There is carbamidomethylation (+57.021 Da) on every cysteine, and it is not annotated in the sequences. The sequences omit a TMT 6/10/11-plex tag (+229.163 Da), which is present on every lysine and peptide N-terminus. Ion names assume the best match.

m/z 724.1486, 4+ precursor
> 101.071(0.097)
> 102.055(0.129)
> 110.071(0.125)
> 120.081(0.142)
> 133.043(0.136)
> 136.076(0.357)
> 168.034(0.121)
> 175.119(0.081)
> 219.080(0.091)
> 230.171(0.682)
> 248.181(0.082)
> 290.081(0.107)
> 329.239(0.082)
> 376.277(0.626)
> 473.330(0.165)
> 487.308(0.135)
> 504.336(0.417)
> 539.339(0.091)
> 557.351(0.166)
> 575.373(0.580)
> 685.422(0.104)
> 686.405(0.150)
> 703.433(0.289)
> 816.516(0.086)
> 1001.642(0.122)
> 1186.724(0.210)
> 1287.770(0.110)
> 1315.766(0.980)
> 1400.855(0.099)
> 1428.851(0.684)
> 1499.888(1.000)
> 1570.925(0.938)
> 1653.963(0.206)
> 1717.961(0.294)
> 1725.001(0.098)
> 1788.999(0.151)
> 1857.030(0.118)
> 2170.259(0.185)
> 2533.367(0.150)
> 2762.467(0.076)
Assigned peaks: y1+ +K 376.277, y2+ +Q 504.336, y3+ +A 575.373, y4+ +Q 703.433, y5+ +L 816.516, b1+ +V 329.239, b3+ +LD 557.351, b5+ +SK 1001.642, b7+ +GQ 1186.724, b8+ +E 1315.766, b9+ +L 1428.851, b10+ +A 1499.888, b11+ +A 1570.925, b12+ +M(+15.99) 1717.961, b13+ +A 1788.999, y2-NH3+ 487.308, y4-H2O+ 685.422, y4-NH3+ 686.405, b3-H2O+ 539.339, b12-CH4SO+ 1653.963, b13-CH4SO+ 1725.001, a8+ 1287.770, a9+ 1400.855, AM(+15.99) internal 219.080, CE internal 290.081, imm Q 101.071, imm E 102.055, imm C(cam) 133.043, cleaved tag 230.171
Proposed sequence: VLDSKGQELAAM(+15.99)ACELQAQK
Confidence: 99%
Elemental formula: C115[13C]12H216N29[15N]3O39S2
Calculated mass: 2892.5658 Da
Mass error: -0.2 ppm
Bonds covered: 15 of 19
Protein match: Periplakin (PPL, O60437)
Species: Homo sapiens
Measured neutral mass: 2892.565 Da
Order not shown by the fragments: L2-D3, S4-K5, G6-Q7, C14-E15

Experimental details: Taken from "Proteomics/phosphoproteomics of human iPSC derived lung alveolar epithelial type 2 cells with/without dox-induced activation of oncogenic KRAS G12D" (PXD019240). The sample was sourced from Homo sapiens. Conditions of this sample: strain: iPSC line with NKX2-1 GFP and SFTPC tdTomato reporters; material: iPSC-derived alveolar epithelial type 2 cells; genotype: doxycycline-inducible KRAS G12D in AAVS1; extract: whole proteome; tmt mix: doxycycline vs vehicle. Proteins were cut into peptides with trypsin. Instrument of acquisition: Q Exactive HF-X. Processing: isotope clusters collapsed and converted to charge 1; other peaks left as measured.